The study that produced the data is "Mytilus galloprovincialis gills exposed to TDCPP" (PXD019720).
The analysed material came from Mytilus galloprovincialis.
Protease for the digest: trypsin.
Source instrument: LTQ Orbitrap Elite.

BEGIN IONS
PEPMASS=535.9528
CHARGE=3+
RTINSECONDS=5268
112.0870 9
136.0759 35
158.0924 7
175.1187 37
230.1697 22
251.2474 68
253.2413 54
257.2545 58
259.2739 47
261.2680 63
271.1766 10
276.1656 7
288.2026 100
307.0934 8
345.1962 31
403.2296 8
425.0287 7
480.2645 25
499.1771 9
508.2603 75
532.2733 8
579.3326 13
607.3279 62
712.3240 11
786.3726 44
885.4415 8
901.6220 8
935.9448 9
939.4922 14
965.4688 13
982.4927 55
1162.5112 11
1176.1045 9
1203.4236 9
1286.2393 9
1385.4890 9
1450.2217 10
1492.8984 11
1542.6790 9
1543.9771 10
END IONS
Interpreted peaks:
175.1187 → y1 +R
288.2026 → y2 +L
403.2296 → y3 +D
532.2733 → y4 +E
345.1962 → b1 +(+229.16)-D
508.2603 → b2 +Y
607.3279 → b3 +V
158.0924 → y1-NH3
271.1766 → y2-NH3
786.3726 → y6-NH3
885.4415 → y7-NH3
982.4927 → y8-NH3
480.2645 → a2
579.3326 → a3
712.3240 → int. PVDRED
112.0870 → immonium R-NH3
136.0759 → immonium Y
230.1697 → cleaved tag
Plausible peptides: {"(+229.16)-DYVPVDREDLR": "99%"}
Modified residues: a TMT 6/10/11-plex tag on the N-terminus | Bond coverage: 7 of 10 | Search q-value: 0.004 | From protein: Dynein heavy chain 1, cytosolic (MGAL_10B028898, A0A8B6BRE7) | Position in protein: 972-982 | Taxon: Mytilus galloprovincialis | Observed mass: 1604.837 Da | Order taken from the database: P4-R7